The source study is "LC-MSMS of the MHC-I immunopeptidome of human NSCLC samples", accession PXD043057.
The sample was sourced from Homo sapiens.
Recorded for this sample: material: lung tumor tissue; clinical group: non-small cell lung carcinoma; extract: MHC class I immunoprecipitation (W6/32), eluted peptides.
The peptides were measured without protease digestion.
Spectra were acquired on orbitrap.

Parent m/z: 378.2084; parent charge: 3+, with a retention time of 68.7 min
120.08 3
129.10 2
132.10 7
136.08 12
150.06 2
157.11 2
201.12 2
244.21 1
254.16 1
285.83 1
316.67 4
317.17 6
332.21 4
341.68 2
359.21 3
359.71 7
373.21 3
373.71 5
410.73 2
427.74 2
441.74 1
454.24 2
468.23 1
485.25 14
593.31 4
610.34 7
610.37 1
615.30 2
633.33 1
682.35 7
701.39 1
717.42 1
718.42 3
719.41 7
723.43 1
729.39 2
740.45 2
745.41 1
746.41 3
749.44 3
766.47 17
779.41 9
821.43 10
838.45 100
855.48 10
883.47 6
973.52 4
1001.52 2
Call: RPAERLDYL, probability 0.99
Molecular formula: C50H81N15O15
Theoretical neutral mass: 1131.6037 Da
Error: -0.3 ppm
Explained intensity: 54%
Cleavages seen: 6 of 8
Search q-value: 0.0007
Precursor neutral mass: 1131.603 Da
Fragment annotation:
y1	132.10
imm. Y	136.08
b2	254.16
b7-H2O(2+)	410.73
b4	454.24
b5-NH3	593.31
b5	610.34
int. PAERLD	682.35
b6	723.43
b7-NH3	821.43
b7	838.45
a8	973.52
b8	1001.52